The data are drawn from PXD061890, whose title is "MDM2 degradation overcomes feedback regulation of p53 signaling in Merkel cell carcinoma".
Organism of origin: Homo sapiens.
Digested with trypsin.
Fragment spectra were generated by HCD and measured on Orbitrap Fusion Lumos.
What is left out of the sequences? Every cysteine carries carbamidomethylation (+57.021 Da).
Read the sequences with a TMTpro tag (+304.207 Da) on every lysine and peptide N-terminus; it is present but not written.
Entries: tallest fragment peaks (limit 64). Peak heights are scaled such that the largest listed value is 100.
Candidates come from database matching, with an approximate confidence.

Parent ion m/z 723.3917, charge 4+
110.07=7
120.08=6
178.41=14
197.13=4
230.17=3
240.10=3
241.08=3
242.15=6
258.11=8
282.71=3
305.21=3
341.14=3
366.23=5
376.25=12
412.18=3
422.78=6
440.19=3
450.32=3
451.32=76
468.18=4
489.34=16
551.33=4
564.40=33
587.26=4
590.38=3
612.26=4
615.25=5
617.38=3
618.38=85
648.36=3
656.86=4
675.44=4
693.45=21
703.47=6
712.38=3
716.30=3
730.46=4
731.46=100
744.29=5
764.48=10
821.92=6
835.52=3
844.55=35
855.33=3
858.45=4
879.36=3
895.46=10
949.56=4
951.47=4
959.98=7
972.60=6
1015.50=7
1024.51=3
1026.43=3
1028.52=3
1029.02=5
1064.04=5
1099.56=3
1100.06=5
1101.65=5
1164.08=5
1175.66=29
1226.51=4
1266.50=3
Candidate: AIELLQEFSDQHPENAAEIK
Reliability: 99%
Other contenders: none
Elemental formula: C116[13C]14H206N28[15N]4O41 | Calculated monoisotopic mass: 2889.5369 Da | Precursor mass error: +0.3 ppm | Explained intensity: 86% | Bond coverage: 16 of 19 | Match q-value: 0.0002 | Protein: Signal recognition particle subunit SRP72 (SRP72, O76094) | Protein positions: 357-376 | Species: Homo sapiens | Observed mass: 2889.538 Da
Fragment ions:
| m/z | ion |
|---|---|
| 731.46 | b4 |
| 618.38 | b3 |
| 451.32 | y1 |
| 844.55 | b5 |
| 564.40 | y2 |
| 1175.66 | y8 |
| 693.45 | y3 |
| 489.34 | b2 |
| 376.25 | b1 |
| 895.46 | y13 2+ |
| 764.48 | y4 |
| 258.11 | QE internal |
| 1015.50 | y15-NH3 2+ |
| 110.07 | imm H |
| 959.98 | y14 2+ |
| 120.08 | imm F |
| 821.92 | y12 2+ |
| 242.15 | LQ internal |
| 972.60 | b6 |
| 703.47 | a4 |
| 1164.08 | b18 2+ |
| 1101.65 | b7 |
| 1100.06 | b17 2+ iso1 |
| 1064.04 | b16 2+ |
| 1029.02 | b15 2+ iso1 |
| 468.18 | SDQH internal |
| 951.47 | y14-NH3 2+ |
| 656.86 | y9 2+ |
| 675.44 | y3-H2O |
| 612.26 | PENAAE internal |
| 858.45 | b12 2+ |
| 949.56 | y6 |
| 835.52 | y5 |
| 305.21 | tag ion |
| 1028.52 | b15 2+ |
| 341.14 | PEN internal |
| 282.71 | y2 2+ |
| 240.10 | QE-H2O internal |
| 412.18 | PENA internal |
| 712.38 | y10-NH3 2+ |
| 1099.56 | b17 2+ |
| 590.38 | a3 |